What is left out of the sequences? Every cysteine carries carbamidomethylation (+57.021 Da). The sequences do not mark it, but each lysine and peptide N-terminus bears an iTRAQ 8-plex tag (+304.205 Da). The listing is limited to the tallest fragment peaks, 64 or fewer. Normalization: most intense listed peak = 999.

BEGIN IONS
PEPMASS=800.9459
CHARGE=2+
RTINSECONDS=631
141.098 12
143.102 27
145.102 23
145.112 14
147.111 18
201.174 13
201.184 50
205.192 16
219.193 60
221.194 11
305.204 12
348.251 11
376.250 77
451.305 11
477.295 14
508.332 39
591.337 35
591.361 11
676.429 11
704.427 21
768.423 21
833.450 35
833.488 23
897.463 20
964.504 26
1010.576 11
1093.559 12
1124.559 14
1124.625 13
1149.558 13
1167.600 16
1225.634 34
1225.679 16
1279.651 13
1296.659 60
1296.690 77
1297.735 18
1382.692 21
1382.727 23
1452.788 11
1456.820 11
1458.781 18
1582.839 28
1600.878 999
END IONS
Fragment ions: 508.332 -> y2, 768.423 -> y4, 897.463 -> y5, 1225.634 -> y8, 376.250 -> b1, 477.295 -> b2, 591.337 -> b3, 704.427 -> b4, 964.504 -> b6, 1093.559 -> b7, 348.251 -> a1, 676.429 -> a4, 1600.878 -> prec
First choice: ATNLEMEGK - 0.99
Molecular formula: C54[13C]14H117N17[15N]2O22S
Precursor error: +1.3 ppm
Share of listed intensity explained: 65%
Bonds covered: 7 of 8
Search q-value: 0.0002
Taxon: Arachis hypogaea
Neutral mass: 1599.877 Da

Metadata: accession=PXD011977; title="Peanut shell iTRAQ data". The sample was taken from Arachis hypogaea. Sample conditions: run type: fraction series; material: shell; extract: high-pH reversed-phase peptide fraction; itraq channels: mixed treatment conditions. Proteins were subjected to digestion with trypsin. Instrument | TripleTOF 5600.